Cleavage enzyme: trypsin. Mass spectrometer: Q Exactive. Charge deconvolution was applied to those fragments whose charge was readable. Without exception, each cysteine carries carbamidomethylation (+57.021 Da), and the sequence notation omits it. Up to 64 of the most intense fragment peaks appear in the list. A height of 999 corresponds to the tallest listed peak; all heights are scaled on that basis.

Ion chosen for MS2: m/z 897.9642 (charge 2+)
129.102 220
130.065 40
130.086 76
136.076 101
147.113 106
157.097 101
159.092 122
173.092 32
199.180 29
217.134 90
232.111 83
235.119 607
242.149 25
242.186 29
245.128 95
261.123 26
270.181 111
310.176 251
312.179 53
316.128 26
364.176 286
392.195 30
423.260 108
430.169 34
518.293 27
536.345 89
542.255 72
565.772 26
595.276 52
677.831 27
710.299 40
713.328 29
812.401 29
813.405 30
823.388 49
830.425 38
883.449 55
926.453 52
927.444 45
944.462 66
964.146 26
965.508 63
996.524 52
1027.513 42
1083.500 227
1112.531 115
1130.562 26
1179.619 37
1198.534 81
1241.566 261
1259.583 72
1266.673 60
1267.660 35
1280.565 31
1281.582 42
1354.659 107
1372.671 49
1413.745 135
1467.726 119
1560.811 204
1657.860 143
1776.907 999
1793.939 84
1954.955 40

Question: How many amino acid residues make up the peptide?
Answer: Length: 14 residues.

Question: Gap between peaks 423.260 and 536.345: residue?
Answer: The residue mass of leucine or isoleucine (L/I) is 113.084, which matches the gap of 113.085.

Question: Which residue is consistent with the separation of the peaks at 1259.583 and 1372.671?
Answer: The interval measures 113.088 and matches leucine or isoleucine (L/I), residue mass 113.084.

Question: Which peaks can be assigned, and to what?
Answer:
- y1-H2O, 129.10
- y1-NH3, 130.09
- imm Y, 136.08
- y1, 147.11
- imm W, 159.09
- int(PF-CO), 217.13
- b2, 235.12
- int(PF), 245.13
- y2, 310.18
- int(WE), 316.13
- b3-H2O, 364.18
- int(PFF), 392.20
- y3, 423.26
- int(NWE), 430.17
- y4, 536.35
- b9^2, 565.77
- b11-H2O^2, 677.83
- b7-H2O, 812.40
- b7-H2O+i, 813.41
- b7, 830.43
- b8-H2O, 926.45
- b8-NH3, 927.44
- b8, 944.46
- y7, 965.51
- b9-H2O, 1112.53
- b10-H2O, 1241.57
- b10, 1259.58
- y10, 1266.67
- b11-H2O, 1354.66
- b11, 1372.67
- y11, 1413.75
- y12, 1560.81
- y13, 1657.86

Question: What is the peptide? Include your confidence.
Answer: HPFFSTINWELLYK, 0.99

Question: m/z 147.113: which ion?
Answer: The ion y1 gives the peak at m/z 147.113; it corresponds to the last residue (K), charge 1+.